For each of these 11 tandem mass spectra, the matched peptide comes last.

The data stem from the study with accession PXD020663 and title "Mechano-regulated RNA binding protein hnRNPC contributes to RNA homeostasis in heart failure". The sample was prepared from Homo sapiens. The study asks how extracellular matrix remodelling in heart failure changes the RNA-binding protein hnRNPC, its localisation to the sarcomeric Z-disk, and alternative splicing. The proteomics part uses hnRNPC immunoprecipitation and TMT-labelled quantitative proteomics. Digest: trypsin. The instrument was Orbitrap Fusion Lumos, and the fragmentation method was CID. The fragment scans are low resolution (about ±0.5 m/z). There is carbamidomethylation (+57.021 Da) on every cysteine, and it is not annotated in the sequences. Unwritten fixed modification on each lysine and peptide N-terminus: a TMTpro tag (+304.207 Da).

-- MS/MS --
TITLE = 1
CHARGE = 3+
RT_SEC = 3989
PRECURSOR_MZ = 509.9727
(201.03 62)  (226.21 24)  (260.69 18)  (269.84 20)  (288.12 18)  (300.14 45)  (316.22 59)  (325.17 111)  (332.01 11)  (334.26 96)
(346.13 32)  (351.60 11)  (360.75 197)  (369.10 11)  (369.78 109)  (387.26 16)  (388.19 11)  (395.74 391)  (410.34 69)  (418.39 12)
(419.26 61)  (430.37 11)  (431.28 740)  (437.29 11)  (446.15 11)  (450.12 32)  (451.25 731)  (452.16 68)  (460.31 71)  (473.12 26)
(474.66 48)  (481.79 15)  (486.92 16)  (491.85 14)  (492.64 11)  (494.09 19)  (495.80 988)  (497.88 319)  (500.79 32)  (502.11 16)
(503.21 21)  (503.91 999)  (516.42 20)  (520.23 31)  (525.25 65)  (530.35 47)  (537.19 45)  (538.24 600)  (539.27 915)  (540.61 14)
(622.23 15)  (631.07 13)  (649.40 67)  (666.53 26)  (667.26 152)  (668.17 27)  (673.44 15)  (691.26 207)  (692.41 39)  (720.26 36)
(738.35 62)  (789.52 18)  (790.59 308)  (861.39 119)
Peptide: WSIVAESK [99%]
Calculated monoisotopic mass: 1526.8954 Da | Organism: Homo sapiens | Precursor neutral mass: 1526.896 Da
Identified fragments:
- 451.25: y1
- 226.21: y1++
- 538.24: y2
- 667.26: y3
- 334.26: y3++
- 738.35: y4
- 369.78: y4++
- 419.26: y5++
- 691.26: b3
- 395.74: b4++
- 861.39: b5
- 431.28: b5++
- 495.80: b6++
- 539.27: b7++
- 520.23: y2-H2O
- 360.75: y4-H2O++
- 503.91: parent-H2O+++
- 452.16: y1 isotope
- 668.17: y3 isotope
- 692.41: b3 isotope

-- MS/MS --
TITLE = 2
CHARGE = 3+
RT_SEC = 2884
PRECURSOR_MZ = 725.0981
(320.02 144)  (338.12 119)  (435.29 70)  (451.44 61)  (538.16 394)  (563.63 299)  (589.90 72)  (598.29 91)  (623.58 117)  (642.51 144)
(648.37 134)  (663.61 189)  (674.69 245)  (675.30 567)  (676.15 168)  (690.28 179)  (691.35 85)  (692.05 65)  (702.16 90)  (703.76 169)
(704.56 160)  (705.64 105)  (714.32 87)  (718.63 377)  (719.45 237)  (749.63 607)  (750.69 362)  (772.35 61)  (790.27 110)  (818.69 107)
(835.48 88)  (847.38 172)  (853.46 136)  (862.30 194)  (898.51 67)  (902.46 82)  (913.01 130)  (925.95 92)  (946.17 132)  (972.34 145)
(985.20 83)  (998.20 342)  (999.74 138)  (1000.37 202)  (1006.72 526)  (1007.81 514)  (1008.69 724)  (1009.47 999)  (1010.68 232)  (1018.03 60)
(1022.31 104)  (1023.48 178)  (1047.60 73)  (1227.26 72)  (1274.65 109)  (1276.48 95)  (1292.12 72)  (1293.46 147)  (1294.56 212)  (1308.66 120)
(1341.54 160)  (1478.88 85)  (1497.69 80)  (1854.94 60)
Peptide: FKIETVGDHSK [99%]
Calculated monoisotopic mass: 2172.2724 Da | Organism: Homo sapiens | Precursor neutral mass: 2172.272 Da
Identified fragments:
- 451.44: y1
- 538.16: y2
- 675.30: y3
- 338.12: y3++
- 790.27: y4
- 847.38: y5
- 1047.60: y7
- 563.63: b4++
- 749.63: b8++
- 818.69: b9++
- 862.30: b10++
- 772.35: y4-H2O
- 1308.66: b6-H2O
- 676.15: y3 isotope

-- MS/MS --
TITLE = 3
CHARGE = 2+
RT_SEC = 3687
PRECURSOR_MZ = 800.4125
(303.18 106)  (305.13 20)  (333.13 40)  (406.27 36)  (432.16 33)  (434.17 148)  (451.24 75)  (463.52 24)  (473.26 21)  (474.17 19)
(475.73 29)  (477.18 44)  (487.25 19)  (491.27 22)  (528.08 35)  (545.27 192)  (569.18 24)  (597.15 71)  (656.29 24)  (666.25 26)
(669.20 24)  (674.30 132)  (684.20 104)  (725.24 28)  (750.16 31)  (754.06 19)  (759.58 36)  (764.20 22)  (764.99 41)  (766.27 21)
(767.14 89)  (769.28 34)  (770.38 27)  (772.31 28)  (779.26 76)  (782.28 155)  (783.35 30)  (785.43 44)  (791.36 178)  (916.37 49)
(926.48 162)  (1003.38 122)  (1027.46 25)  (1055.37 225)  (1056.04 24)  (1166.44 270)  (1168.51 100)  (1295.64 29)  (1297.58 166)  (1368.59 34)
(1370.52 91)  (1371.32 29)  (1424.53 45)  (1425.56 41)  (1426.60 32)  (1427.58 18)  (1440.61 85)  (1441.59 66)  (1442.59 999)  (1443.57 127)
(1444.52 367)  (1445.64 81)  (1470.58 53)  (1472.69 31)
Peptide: EYSIEEIEAGR [99%]
Calculated monoisotopic mass: 1598.8113 Da | Organism: Homo sapiens | Precursor neutral mass: 1598.810 Da
Identified fragments:
- 303.18: y3
- 432.16: y4
- 545.27: y5
- 674.30: y6
- 916.37: y8
- 1003.38: y9
- 1166.44: y10
- 434.17: b1
- 597.15: b2
- 684.20: b3
- 926.48: b5
- 1055.37: b6
- 1168.51: b7
- 1297.58: b8
- 1368.59: b9
- 785.43: y7-H2O
- 666.25: b3-H2O
- 779.26: b4-H2O
- 406.27: a1
- 569.18: a2
- 769.28: a4
- 1027.46: a6
- 791.36: parent-H2O++

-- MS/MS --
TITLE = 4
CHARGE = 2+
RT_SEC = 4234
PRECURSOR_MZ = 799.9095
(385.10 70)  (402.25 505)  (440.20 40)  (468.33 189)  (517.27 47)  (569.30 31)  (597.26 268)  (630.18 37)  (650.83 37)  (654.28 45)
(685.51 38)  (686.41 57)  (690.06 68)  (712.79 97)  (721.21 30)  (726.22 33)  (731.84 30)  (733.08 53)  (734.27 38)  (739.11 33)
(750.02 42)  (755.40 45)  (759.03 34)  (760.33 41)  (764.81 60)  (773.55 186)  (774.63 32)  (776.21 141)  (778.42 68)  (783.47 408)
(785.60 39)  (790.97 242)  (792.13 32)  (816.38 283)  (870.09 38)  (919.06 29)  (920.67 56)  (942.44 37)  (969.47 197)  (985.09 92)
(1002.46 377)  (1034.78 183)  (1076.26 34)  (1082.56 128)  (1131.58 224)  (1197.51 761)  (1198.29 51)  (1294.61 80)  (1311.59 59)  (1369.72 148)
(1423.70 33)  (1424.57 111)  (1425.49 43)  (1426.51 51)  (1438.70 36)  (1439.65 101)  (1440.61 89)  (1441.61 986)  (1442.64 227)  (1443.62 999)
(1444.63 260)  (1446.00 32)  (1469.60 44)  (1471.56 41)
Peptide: YEGEWLDNLR [99%]
Calculated monoisotopic mass: 1597.8061 Da | Organism: Homo sapiens | Precursor neutral mass: 1597.804 Da
Identified fragments:
- 402.25: y3
- 517.27: y4
- 816.38: y6
- 1002.46: y8
- 1131.58: y9
- 468.33: b1
- 597.26: b2
- 654.28: b3
- 783.47: b4
- 969.47: b5
- 1082.56: b6
- 1197.51: b7
- 1311.59: b8
- 1424.57: b9
- 1294.61: b8-NH3
- 440.20: a1
- 569.30: a2
- 755.40: a4
- 790.97: parent-H2O++
- 1425.49: b9 isotope

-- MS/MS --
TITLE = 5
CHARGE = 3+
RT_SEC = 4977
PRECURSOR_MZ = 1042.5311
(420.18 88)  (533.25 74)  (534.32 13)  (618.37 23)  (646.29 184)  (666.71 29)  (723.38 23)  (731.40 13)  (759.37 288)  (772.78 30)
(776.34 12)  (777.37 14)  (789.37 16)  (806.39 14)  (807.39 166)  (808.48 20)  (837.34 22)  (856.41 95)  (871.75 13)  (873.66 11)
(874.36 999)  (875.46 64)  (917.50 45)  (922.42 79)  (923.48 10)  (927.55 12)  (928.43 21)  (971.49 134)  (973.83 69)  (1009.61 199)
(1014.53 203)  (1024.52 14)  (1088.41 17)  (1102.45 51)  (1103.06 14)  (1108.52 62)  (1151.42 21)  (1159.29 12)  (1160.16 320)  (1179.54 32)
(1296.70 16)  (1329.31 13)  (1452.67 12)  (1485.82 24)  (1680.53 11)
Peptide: NDGGSPVTHYIVECLAWDPTGTK [90%]
Calculated monoisotopic mass: 3124.5785 Da | Organism: Homo sapiens | Precursor neutral mass: 3124.571 Da
Identified fragments:
- 807.39: y5
- 922.42: y6
- 1108.52: y7
- 1179.54: y8
- 666.71: b10++
- 723.38: b11++
- 772.78: b12++
- 837.34: b13++
- 917.50: b14++
- 973.83: b15++
- 1009.61: b16++
- 1102.45: b17++
- 1160.16: b18++
- 759.37: y17-H2O+++
- 1014.53: b8-H2O
- 808.48: y5 isotope
- 923.48: y6 isotope

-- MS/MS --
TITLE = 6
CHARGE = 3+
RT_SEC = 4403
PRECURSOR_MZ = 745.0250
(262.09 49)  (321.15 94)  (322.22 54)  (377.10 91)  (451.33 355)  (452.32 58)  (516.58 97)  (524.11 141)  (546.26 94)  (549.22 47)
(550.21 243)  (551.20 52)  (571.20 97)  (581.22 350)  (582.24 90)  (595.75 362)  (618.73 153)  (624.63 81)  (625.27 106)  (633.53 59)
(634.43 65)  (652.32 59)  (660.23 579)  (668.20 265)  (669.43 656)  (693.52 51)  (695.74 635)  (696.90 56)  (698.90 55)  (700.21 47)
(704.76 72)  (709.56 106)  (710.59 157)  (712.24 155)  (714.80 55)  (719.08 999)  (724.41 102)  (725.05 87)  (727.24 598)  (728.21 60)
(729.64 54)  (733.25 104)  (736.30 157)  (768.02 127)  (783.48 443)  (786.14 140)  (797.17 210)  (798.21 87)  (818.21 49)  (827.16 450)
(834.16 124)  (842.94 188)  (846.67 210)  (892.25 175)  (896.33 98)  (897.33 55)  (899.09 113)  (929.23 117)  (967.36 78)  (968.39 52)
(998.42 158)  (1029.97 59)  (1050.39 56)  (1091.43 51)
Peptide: MAVDISESEAVESGFDSR [90%]
Calculated monoisotopic mass: 2232.0541 Da | Organism: Homo sapiens | Precursor neutral mass: 2232.053 Da
Identified fragments:
- 262.09: y2
- 377.10: y3
- 524.11: y4
- 581.22: y5
- 668.20: y6
- 797.17: y7
- 896.33: y8
- 967.36: y9
- 700.21: y13++
- 834.16: b5
- 1050.39: b7
- 669.43: b10++
- 719.08: b11++
- 783.48: b12++
- 827.16: b13++
- 929.23: b15++
- 1029.97: b17++
- 660.23: b10-H2O++
- 582.24: y5 isotope
- 798.21: y7 isotope
- 897.33: y8 isotope
- 968.39: y9 isotope

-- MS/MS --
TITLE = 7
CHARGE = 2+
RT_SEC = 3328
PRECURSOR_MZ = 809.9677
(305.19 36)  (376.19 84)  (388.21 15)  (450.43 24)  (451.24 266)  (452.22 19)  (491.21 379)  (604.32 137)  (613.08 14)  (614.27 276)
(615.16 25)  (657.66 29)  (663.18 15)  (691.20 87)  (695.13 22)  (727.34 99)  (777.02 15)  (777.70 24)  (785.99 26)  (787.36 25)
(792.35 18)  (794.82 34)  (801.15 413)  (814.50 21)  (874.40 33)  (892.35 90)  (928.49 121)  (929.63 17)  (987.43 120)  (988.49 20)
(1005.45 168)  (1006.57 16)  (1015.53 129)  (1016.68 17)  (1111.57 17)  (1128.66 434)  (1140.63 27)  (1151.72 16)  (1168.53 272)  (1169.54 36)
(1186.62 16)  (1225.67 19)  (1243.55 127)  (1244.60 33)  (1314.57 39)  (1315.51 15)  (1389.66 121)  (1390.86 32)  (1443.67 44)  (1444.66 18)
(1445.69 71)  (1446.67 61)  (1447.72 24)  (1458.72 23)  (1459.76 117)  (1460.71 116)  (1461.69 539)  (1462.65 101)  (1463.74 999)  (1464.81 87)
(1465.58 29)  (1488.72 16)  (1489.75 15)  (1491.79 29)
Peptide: ADLSNSLYK [99%]
Calculated monoisotopic mass: 1617.9223 Da | Organism: Homo sapiens | Precursor neutral mass: 1617.921 Da
Identified fragments:
- 451.24: y1
- 614.27: y2
- 727.34: y3
- 814.50: y4
- 928.49: y5
- 1015.53: y6
- 1128.66: y7
- 1243.55: y8
- 376.19: b1
- 491.21: b2
- 604.32: b3
- 691.20: b4
- 892.35: b6
- 1005.45: b7
- 1168.53: b8
- 787.36: b5-H2O
- 874.40: b6-H2O
- 987.43: b7-H2O
- 1140.63: a8
- 801.15: parent-H2O++
- 452.22: y1 isotope
- 615.16: y2 isotope
- 929.63: y5 isotope
- 1006.57: b7 isotope
- 1016.68: y6 isotope
- 1169.54: b8 isotope
- 1244.60: y8 isotope

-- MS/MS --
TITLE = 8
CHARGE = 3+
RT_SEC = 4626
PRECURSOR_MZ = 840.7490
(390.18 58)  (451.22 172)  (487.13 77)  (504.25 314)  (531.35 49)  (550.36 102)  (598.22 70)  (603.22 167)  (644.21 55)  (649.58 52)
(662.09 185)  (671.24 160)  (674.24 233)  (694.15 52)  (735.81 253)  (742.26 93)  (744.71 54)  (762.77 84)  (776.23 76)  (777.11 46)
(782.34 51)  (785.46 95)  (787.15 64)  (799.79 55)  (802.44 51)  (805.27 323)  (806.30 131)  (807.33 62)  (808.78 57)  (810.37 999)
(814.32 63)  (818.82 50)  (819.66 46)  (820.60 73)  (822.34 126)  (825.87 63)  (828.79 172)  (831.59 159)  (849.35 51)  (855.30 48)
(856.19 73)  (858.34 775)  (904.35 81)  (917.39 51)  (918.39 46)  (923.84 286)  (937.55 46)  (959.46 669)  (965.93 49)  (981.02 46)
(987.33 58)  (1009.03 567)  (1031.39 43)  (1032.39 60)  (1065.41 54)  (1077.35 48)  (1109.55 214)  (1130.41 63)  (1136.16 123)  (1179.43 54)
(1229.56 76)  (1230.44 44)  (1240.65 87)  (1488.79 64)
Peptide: NLTEGEEYTFQVMAVNSAGR [99%]
Calculated monoisotopic mass: 2519.2287 Da | Organism: Homo sapiens | Precursor neutral mass: 2519.225 Da
Identified fragments:
- 390.18: y4
- 603.22: y6
- 674.24: y7
- 805.27: y8
- 904.35: y9
- 1032.39: y10
- 1179.43: y11
- 1077.35: b7
- 1240.65: b8
- 671.24: b9++
- 744.71: b10++
- 808.78: b11++
- 858.34: b12++
- 923.84: b13++
- 959.46: b14++
- 1009.03: b15++
- 1109.55: b17++
- 487.13: y5-NH3
- 735.81: b10-H2O++
- 799.79: b11-H2O++
- 849.35: b12-H2O++
- 1136.16: b18-H2O++
- 504.25: y5 or a2
- 806.30: y8 isotope

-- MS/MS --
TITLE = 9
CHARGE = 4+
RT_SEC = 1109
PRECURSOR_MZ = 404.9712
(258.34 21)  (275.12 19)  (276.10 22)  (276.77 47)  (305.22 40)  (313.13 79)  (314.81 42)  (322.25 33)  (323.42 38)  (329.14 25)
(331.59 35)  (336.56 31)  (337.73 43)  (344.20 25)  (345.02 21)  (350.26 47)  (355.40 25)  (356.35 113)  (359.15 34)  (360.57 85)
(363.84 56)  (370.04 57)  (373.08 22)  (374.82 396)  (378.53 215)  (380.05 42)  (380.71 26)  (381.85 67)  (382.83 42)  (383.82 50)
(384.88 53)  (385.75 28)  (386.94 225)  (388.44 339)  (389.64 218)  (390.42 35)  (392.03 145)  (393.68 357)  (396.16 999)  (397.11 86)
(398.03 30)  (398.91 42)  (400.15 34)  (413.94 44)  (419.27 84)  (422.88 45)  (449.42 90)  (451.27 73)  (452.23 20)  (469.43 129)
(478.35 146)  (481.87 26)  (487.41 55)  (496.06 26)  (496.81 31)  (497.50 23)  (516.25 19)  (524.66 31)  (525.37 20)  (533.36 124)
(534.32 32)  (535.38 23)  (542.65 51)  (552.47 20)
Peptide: NNEEHHTK [99%]
Calculated monoisotopic mass: 1615.8564 Da | Organism: Homo sapiens | Precursor neutral mass: 1615.856 Da
Identified fragments:
- 478.35: y5++
- 419.27: b1
- 396.16: b4++
- 469.43: y5-H2O++
- 533.36: b2 or b6++

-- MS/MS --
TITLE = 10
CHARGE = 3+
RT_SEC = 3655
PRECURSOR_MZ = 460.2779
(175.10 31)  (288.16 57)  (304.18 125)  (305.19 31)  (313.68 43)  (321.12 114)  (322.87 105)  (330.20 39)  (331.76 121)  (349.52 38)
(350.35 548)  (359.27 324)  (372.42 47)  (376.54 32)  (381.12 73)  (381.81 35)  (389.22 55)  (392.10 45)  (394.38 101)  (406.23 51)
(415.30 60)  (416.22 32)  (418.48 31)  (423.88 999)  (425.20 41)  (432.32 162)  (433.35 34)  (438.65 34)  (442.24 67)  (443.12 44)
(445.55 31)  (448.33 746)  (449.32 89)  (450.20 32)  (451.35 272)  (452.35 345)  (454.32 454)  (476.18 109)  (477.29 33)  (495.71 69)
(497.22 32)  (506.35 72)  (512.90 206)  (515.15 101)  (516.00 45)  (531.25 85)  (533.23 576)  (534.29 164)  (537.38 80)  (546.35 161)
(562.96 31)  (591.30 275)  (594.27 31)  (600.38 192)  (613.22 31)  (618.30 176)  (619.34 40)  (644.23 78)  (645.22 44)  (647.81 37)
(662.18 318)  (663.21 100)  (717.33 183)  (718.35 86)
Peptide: LLSVEGSTLR [99%]
Calculated monoisotopic mass: 1377.8152 Da | Organism: Homo sapiens | Precursor neutral mass: 1377.812 Da
Identified fragments:
- 175.10: y1
- 288.16: y2
- 389.22: y3
- 476.18: y4
- 533.23: y5
- 662.18: y6
- 331.76: y6++
- 381.12: y7++
- 531.25: b2
- 618.30: b3
- 717.33: b4
- 359.27: b4++
- 423.88: b5++
- 452.35: b6++
- 495.71: b7++
- 546.35: b8++
- 515.15: y5-H2O
- 600.38: b3-H2O
- 537.38: b8-H2O++
- 454.32: parent-H2O+++
- 477.29: y4 isotope
- 516.00: y5-H2O isotope
- 534.29: y5 isotope
- 619.34: b3 isotope
- 663.21: y6 isotope
- 718.35: b4 isotope

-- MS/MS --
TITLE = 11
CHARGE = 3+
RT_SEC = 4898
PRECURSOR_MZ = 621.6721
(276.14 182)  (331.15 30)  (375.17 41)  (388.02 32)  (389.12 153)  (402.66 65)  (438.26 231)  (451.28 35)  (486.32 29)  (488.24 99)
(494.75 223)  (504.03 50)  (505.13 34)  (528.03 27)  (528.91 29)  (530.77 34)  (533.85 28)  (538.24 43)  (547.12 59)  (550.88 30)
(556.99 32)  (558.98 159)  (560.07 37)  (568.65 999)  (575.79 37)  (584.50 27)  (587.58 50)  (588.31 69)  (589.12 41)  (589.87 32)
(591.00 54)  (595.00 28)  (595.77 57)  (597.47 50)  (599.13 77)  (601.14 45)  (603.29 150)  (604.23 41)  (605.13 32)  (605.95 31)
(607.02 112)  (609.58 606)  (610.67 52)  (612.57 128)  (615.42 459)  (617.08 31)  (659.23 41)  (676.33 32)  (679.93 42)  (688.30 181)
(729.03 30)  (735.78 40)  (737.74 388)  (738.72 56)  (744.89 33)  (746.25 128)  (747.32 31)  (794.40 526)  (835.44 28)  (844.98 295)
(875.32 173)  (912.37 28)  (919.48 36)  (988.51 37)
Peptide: ELQEALEEEVLTR [99%]
Calculated monoisotopic mass: 1861.9958 Da | Organism: Homo sapiens | Precursor neutral mass: 1861.994 Da
Identified fragments:
- 276.14: y2
- 389.12: y3
- 488.24: y4
- 746.25: y6
- 438.26: y7++
- 558.98: b7++
- 688.30: b9++
- 737.74: b10++
- 794.40: b11++
- 844.98: b12++
- 494.75: y8++ or b6++
- 875.32: y7 or b5
- 747.32: y6 isotope